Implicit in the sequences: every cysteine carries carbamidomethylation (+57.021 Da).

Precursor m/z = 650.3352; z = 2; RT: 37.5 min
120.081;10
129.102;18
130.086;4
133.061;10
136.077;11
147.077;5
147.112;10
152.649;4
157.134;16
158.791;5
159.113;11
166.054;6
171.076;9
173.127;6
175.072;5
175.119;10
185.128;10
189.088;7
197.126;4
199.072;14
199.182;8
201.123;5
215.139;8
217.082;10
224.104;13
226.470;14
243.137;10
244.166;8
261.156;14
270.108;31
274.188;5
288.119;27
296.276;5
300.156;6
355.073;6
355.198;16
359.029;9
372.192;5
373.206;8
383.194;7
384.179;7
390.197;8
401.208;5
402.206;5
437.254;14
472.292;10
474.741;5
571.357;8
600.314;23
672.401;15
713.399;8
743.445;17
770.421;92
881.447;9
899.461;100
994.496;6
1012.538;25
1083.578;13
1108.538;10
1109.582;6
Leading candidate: ESAIEGLYYVR
Confidence: 99%
PTMs: none; Theoretical neutral mass: 1298.6507 Da; Error: +4.0 ppm; Share of listed intensity explained: 58%; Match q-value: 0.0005; Neutral mass: 1298.656 Da; Order not fixed by the main ion series: E1-S2
Assignments:
136.077  imm. Y
157.134  int(AI-CO)
175.119  y1
185.128  int(AI)
189.088  a2
199.072  b2-H2O
217.082  b2
270.108  b3-H2O
274.188  y2
288.119  b3
300.156  int(IEG)
373.206  a4
383.194  b4-H2O
401.208  b4
437.254  y3
600.314  y4
713.399  y5
770.421  y6
881.447  y7-H2O
899.461  y7
1012.538  y8
1083.578  y9

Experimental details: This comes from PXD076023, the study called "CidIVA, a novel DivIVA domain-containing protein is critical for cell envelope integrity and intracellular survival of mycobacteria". Experimental condition: organism: Mycobacterium smegmatis; material: cell lysate immunoprecipitate; treatment: anti-FLAG pull-down; time: 12 h growth. Proteins were digested with trypsin. Peptides were fragmented with HCD and the spectra were recorded on orbitrap.